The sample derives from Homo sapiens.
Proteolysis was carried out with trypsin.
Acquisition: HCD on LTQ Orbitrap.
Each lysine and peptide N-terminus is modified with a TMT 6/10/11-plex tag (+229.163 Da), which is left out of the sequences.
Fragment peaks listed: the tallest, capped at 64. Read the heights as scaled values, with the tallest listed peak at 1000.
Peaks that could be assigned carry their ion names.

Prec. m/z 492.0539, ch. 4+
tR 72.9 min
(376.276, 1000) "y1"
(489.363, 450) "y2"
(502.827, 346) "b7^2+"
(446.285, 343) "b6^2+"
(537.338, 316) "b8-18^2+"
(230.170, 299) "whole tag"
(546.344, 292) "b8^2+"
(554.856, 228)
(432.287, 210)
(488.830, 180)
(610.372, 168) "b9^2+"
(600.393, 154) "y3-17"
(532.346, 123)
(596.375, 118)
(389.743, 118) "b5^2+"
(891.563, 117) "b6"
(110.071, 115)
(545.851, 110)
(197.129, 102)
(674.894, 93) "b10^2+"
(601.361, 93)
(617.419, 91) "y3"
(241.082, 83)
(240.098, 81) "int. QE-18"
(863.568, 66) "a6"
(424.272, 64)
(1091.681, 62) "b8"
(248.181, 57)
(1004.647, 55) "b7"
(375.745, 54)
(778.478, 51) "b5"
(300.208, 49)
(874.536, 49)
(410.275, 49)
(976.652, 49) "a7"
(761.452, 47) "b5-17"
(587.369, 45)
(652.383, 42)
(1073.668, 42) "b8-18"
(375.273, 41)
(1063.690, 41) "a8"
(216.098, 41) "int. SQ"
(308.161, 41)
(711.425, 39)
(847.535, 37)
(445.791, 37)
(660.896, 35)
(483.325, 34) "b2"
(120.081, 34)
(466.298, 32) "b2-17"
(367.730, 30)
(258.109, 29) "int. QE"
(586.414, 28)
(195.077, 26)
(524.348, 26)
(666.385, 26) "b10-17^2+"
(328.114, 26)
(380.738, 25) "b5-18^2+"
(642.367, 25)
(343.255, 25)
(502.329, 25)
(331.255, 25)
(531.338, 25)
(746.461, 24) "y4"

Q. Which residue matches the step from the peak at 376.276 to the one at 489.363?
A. Observed difference: 113.087. Matching residue: leucine or isoleucine (L/I). Residue mass: 113.084.

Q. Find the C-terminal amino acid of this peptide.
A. Lysine, symbol K.

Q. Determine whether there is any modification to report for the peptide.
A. No reportable modification.

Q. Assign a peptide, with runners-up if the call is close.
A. PRPPTLLSQEQIK
Certainty: high, 99%

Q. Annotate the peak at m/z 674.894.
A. m/z 674.894 corresponds to b10^2+, i.e. the first 10 residues (PRPPTLLSQE), charge 2+.

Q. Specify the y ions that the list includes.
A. y1, y2, y3 and y4.

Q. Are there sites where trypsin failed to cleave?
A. No missed sites.